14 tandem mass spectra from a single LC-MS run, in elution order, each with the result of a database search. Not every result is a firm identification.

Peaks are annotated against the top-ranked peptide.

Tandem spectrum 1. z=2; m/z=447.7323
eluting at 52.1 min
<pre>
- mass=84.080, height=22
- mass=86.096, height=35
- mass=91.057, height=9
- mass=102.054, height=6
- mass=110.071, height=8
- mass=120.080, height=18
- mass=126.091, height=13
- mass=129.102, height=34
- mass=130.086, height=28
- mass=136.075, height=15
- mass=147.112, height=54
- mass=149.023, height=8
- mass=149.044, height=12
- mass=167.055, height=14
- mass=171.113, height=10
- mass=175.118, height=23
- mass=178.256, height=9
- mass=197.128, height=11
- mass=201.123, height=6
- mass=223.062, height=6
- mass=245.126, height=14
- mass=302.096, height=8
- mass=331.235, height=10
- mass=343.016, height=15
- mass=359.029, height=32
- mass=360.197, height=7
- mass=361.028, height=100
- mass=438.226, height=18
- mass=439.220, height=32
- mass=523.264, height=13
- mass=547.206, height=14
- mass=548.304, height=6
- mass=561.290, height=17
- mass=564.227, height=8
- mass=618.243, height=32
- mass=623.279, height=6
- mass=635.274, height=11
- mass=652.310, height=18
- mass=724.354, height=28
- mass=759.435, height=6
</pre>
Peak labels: 147.112 is y1, 331.235 is y3, 561.290 is y5, 724.354 is y6, 171.113 is b1, 564.227 is b4, 635.274 is b5, 129.102 is y1-H2O, 130.086 is y1-NH3, 547.206 is b4-NH3, 618.243 is b5-NH3, 439.220 is precursor-NH3^2, 84.080 is imm. K-NH3, 86.096 is imm. L/I, 136.075 is imm. Y
Plausible peptides:
- (+42.01)-KYDDAIK (0.90)

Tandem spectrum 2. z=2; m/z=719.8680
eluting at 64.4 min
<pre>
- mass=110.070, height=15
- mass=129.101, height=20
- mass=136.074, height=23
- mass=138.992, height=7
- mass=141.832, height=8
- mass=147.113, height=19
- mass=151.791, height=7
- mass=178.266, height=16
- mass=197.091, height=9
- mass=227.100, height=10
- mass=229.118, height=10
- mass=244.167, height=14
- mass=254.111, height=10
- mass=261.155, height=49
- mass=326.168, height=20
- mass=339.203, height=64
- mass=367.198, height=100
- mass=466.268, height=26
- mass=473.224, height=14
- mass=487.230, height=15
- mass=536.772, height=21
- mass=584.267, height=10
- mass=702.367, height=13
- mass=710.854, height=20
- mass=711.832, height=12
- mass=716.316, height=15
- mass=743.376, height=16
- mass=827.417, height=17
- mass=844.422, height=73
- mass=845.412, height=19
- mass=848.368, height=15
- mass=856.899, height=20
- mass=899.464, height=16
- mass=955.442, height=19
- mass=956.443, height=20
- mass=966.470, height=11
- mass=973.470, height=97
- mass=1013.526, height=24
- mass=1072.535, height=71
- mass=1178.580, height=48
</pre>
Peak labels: 147.113 is y1, 261.155 is y2, 743.376 is y6, 844.422 is y7, 973.470 is y8, 487.230 is y8^2, 1072.535 is y9, 536.772 is y9^2, 197.091 is b2, 254.111 is b3, 367.198 is b4, 466.268 is b5, 1178.580 is b11, 129.101 is y1-H2O, 955.442 is y8-H2O, 956.443 is y8-NH3, 339.203 is a4, 710.854 is precursor-H2O^2, 229.118 is internal VE
Plausible peptides:
- VN(-17.03)GIVETNRPDNK (0.70)

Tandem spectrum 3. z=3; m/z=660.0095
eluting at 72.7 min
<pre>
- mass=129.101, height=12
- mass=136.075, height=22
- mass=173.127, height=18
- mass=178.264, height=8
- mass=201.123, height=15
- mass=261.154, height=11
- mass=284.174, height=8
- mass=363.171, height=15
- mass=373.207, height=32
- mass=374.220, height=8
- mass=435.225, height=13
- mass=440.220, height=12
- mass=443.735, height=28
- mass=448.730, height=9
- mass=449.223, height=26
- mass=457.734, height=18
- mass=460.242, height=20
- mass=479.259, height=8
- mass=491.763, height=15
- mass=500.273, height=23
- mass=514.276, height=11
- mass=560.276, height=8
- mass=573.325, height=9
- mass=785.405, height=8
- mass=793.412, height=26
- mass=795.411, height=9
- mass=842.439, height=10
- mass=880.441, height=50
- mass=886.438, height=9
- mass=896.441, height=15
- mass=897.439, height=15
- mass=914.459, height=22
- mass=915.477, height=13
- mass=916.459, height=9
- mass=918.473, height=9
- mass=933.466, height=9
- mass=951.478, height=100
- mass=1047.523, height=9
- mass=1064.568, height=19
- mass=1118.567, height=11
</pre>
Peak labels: 373.207 is y3, 460.242 is y4, 573.325 is y5, 793.412 is y7, 880.441 is y8, 951.478 is y9, 1064.568 is y10, 914.459 is b8, 457.734 is b8^2, 514.276 is b9^2, 916.459 is b17^2, 129.101 is y1-H2O, 933.466 is y9-H2O, 896.441 is b8-H2O, 897.439 is b8-NH3, 448.730 is b8-H2O^2, 449.223 is b8-NH3^2, 173.127 is internal LS-CO, 201.123 is internal LS, 136.075 is imm. Y
Plausible peptides:
- (+42.01)-KGSKEDNLIASGYLSPEK (0.30)
- KGSK(+42.01)EDNLIASGYLSPEK (0.05)

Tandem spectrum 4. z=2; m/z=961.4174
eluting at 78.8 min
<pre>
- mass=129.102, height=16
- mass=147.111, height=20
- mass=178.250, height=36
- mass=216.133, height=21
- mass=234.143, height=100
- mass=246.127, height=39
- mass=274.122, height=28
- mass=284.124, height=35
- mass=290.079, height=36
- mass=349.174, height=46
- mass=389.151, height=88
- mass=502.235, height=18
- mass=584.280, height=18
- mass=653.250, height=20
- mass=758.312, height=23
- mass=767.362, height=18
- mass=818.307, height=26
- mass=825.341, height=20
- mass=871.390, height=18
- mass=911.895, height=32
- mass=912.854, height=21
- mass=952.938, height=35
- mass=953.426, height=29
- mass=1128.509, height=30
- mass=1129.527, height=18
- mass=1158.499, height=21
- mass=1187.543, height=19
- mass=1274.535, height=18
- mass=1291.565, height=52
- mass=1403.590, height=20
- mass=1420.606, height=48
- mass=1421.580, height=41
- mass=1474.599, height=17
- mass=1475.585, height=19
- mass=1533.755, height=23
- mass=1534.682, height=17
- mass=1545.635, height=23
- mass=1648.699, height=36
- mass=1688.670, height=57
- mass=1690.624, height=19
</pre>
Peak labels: nothing assigned
Plausible peptides: not identified

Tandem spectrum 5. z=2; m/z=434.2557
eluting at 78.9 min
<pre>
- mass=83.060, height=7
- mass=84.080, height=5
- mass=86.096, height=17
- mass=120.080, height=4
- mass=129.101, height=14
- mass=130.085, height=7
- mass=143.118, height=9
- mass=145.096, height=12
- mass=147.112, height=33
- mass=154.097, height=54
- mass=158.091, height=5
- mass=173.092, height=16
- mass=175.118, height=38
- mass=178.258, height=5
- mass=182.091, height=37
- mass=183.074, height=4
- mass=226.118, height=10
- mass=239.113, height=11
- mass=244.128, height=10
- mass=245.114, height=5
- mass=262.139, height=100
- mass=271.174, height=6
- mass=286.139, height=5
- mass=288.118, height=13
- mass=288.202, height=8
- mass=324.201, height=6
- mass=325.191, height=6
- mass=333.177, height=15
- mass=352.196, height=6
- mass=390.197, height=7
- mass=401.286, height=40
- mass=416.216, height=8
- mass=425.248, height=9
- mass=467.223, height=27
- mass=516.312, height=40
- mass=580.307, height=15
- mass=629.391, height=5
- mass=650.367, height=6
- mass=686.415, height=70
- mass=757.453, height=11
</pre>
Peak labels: 175.118 is y1, 288.202 is y2, 401.286 is y3, 467.223 is b4, 580.307 is b5, 158.091 is y1-NH3, 271.174 is y2-NH3, 352.196 is a3, 425.248 is precursor-H2O^2, 86.096 is imm. L/I
Plausible peptides:
- HLESILR (0.40)
- (+42.01)-TVHSILR (0.10)

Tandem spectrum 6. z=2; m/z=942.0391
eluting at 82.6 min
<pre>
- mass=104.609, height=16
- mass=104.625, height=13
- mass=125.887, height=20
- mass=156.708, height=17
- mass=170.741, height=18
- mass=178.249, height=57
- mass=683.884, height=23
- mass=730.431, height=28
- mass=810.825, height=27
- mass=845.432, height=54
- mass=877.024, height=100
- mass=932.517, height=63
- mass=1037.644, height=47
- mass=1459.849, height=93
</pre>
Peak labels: 1037.644 is y10, 1459.849 is y14, 730.431 is y14^2, 877.024 is y16^2, 845.432 is b7, 932.517 is precursor-H2O^2
Plausible peptides:
- EHRPPIDVVIQAGVVPR via the M+1 peak (0.60)

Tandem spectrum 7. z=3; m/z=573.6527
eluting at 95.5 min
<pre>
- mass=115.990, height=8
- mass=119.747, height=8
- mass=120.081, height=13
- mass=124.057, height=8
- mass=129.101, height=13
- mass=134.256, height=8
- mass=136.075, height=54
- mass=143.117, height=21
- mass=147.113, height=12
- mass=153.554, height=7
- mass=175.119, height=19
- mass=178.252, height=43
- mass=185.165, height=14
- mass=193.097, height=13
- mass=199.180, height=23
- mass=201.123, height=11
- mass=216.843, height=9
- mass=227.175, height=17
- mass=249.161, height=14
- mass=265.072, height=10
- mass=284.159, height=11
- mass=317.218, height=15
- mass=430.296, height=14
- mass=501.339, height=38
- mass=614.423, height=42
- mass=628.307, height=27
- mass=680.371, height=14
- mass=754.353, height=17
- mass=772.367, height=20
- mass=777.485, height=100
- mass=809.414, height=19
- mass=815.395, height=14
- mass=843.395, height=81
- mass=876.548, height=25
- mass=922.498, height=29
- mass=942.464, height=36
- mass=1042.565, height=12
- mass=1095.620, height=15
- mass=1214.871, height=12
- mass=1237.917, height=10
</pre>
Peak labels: 147.113 is y1, 317.218 is y3, 501.339 is y5, 614.423 is y6, 777.485 is y7, 876.548 is y8, 628.307 is b5, 843.395 is b8, 942.464 is b9, 129.101 is y1-H2O, 754.353 is b7-H2O, 815.395 is a8, 136.075 is imm. Y
Plausible peptides:
- NRLEN(+0.98)GSAVYLALGLK (0.70)
- N(+0.98)RLENGSAVYLALGLK (0.25)

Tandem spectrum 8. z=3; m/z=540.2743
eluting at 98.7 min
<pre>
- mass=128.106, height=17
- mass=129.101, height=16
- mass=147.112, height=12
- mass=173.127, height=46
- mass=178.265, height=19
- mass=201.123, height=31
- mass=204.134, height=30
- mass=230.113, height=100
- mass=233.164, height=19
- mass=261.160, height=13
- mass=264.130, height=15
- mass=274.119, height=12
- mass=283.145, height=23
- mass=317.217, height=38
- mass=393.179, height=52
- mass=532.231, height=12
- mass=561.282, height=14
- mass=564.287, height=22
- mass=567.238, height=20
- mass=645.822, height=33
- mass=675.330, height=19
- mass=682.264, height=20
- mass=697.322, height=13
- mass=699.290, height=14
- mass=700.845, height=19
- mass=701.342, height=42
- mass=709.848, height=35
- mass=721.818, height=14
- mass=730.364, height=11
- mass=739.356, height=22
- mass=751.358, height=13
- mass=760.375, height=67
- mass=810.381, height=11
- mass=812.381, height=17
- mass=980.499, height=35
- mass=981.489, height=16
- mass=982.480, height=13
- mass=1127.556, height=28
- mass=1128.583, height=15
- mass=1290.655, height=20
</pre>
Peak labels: 147.112 is y1, 204.134 is y2, 317.217 is y3, 697.322 is y6, 810.381 is y7, 980.499 is y9, 1127.556 is y10, 564.287 is y10^2, 1290.655 is y11, 645.822 is y11^2, 709.848 is y12^2, 760.375 is y13^2, 201.123 is b2, 129.101 is y1-H2O, 700.845 is y12-H2O^2, 701.342 is y12-NH3^2, 751.358 is y13-H2O^2, 173.127 is a2, 230.113 is internal TQ, 393.179 is internal TQY
Plausible peptides:
- VTQYFGLLNEDLGK with a sodium ion in place of a proton (+21.982 Da); the site is not settled (0.90)

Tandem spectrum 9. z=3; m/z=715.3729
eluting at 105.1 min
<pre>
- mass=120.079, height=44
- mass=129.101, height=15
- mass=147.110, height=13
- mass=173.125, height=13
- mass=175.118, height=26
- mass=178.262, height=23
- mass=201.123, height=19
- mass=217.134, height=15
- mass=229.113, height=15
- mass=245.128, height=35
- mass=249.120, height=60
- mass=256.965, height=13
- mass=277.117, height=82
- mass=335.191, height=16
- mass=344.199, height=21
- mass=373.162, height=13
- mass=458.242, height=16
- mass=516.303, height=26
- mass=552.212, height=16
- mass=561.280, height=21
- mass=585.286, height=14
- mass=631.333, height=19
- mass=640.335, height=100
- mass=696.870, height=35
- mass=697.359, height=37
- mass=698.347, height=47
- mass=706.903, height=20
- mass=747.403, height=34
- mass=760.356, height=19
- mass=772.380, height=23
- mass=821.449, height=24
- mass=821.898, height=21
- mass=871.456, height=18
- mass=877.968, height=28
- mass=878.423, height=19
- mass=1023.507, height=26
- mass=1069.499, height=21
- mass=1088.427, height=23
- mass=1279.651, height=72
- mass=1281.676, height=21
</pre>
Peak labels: 175.118 is y1, 516.303 is y4, 631.333 is y5, 1069.499 is y9, 1279.651 is y11, 640.335 is y11^2, 696.870 is y12^2, 747.403 is y13^2, 877.968 is y15^2, 277.117 is b2, 249.120 is a2, 120.079 is imm. F
Plausible peptides:
- FELNFTLPITAHEN(+0.98)DLIR (0.90)

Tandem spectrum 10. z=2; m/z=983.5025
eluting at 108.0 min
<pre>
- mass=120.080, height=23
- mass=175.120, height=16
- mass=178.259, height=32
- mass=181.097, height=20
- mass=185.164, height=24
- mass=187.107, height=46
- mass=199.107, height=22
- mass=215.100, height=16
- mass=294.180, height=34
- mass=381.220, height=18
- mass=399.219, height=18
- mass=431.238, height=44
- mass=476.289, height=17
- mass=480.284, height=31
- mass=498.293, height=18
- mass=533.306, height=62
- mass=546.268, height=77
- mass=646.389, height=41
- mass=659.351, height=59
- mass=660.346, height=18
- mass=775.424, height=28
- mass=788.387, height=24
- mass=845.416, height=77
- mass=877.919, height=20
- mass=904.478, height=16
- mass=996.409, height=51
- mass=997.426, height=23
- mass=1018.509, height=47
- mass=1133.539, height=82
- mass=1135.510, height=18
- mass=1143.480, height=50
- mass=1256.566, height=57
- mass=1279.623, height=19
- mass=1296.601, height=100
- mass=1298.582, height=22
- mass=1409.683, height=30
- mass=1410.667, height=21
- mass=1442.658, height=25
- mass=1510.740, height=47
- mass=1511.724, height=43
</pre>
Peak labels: 294.180 is y2, 431.238 is y3, 546.268 is y4, 659.351 is y5, 788.387 is y6, 845.416 is y7, 996.409 is y8, 1143.480 is y9, 1256.566 is y10, 1442.658 is y12, 185.164 is a2, 498.293 is internal PTLSV, 120.080 is imm. F
Plausible peptides:
- VLPTLSVLFC[+47.9847]GEIDHFK (0.40)

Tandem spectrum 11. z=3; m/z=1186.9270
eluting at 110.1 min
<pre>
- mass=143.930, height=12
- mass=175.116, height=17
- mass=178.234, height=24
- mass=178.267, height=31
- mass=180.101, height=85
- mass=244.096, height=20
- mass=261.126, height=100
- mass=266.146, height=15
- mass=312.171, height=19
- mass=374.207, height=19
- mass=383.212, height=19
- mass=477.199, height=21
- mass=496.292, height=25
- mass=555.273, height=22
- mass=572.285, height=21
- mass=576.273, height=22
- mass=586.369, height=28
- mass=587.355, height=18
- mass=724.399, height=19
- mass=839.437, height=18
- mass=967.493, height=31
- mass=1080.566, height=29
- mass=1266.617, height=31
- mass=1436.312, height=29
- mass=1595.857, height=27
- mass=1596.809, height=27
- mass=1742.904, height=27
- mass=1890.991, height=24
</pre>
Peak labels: 175.116 is y1, 312.171 is y2, 383.212 is y3, 496.292 is y4, 724.399 is y6, 839.437 is y7, 967.493 is y8, 1080.566 is y9, 1742.904 is y15, 261.126 is b2, 374.207 is b3, 572.285 is b5-H2O, 477.199 is internal M(+15.99)ISE, 555.273 is internal PSVAAE
Plausible peptides:
- IM(+15.99)ISEVPSVAAEYVYFFNNTSVIQDEVLAHR via the M+1 peak (0.90)

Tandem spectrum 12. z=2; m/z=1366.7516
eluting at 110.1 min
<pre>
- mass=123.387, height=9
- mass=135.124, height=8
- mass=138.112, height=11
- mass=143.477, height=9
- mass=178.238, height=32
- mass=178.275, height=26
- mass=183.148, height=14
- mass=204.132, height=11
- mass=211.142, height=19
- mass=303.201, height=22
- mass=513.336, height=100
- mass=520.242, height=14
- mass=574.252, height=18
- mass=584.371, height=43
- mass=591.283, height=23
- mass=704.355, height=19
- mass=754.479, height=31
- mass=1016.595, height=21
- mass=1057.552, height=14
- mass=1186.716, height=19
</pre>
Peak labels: 204.132 is y2, 303.201 is y3, 513.336 is y5, 584.371 is y6, 754.479 is y8, 1016.595 is y10, 1186.716 is y12, 520.242 is b4, 591.283 is b5, 704.355 is b6, 574.252 is b5-NH3, 183.148 is internal PL-CO, 211.142 is internal PL
Plausible peptides:
- QYDLAIELENKLDGIYVGIAPLVGK via the M+1 peak (0.90)

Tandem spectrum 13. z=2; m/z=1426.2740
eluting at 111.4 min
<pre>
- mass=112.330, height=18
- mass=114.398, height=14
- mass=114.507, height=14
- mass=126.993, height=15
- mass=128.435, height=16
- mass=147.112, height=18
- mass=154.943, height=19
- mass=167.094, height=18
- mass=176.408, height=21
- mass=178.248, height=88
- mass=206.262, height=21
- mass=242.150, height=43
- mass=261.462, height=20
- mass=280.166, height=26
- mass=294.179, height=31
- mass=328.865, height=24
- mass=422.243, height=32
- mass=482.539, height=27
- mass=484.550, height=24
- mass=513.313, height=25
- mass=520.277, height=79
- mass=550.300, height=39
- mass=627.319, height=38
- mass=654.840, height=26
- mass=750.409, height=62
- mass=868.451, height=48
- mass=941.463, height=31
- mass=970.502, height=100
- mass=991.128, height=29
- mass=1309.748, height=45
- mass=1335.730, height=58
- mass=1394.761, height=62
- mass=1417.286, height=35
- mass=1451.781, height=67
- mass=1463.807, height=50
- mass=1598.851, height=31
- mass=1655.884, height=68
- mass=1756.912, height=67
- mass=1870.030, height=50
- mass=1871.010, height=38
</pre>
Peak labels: 147.112 is y1, 294.179 is y2, 422.243 is y4, 550.300 is y5, 750.409 is y7, 970.502 is y9, 1394.761 is y13, 1451.781 is y14, 1598.851 is y15, 1655.884 is y16, 1756.912 is y17, 1870.030 is y18, 242.150 is b2, 868.451 is b10, 1417.286 is precursor-NH3^2
Plausible peptides:
- QIIAGEGAGALLTGFGPTLLGYSIQGAFK via the M+1 peak (0.98)

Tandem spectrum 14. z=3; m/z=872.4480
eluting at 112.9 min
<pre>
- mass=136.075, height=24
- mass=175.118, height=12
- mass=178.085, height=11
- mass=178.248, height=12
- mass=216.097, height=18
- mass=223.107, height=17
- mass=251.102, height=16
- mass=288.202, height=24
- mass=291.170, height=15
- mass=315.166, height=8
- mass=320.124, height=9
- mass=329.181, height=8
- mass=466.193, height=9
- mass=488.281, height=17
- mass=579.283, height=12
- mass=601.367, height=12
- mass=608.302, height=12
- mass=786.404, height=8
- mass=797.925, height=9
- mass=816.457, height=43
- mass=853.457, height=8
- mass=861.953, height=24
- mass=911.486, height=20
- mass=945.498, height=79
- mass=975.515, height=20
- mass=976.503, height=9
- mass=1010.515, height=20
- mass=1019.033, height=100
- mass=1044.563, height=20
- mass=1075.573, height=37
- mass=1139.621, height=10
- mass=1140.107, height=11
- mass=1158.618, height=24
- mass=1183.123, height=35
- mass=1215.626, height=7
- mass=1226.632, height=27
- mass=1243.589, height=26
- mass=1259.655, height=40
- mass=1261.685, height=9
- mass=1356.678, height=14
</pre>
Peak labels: nothing assigned
Plausible peptides: no peptide assigned

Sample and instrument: Recorded for this sample: organism: Saccharomyces cerevisiae. The enzyme used for digestion was trypsin. MS/MS fragmentation: HCD.